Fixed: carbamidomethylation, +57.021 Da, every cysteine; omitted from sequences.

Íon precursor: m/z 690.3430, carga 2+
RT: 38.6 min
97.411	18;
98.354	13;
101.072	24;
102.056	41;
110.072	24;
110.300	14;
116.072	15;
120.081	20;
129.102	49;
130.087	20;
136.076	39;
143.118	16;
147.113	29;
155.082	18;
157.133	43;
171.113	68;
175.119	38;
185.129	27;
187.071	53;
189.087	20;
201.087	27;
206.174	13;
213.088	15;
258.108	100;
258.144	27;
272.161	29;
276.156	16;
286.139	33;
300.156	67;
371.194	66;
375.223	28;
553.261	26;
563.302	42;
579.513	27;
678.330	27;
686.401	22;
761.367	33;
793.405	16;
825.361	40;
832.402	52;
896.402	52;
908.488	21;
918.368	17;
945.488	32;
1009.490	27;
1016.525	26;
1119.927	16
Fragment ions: 147.113 (y1 +K) | 276.156 (y2 +E) | 375.223 (y3 +V) | 563.302 (y5 +ST) | 678.330 (y6 +D) | 825.361 (y7 +M[Oxidation]) | 896.402 (y8 +A) | 1009.490 (y9 +L) | 171.113 (b2 +LG) | 300.156 (b3 +E) | 371.194 (b4 +A) | 129.102 (y1-H2O) | 130.087 (y1-NH3) | 258.144 (y2-H2O) | 761.367 (y7-CH4SO) | 832.402 (y8-CH4SO) | 945.488 (y9-CH4SO) | 1016.525 (y10-CH4SO) | 143.118 (a2) | 272.161 (a3) | 258.108 (int(GEA)) | 102.056 (immonium E)
Shortlist:
* LGEALAM[Oxidation]DSTVEK	99%
Modified residues: oxidation on M7
Calculated monoisotopic mass: 1378.6650 Da
Error: +4.7 ppm
Backbone bonds with an ion: 10 of 12

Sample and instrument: The protein sample was treated with trypsin for digestion. Note that the data were acquired on Q Exactive with HCD fragmentation.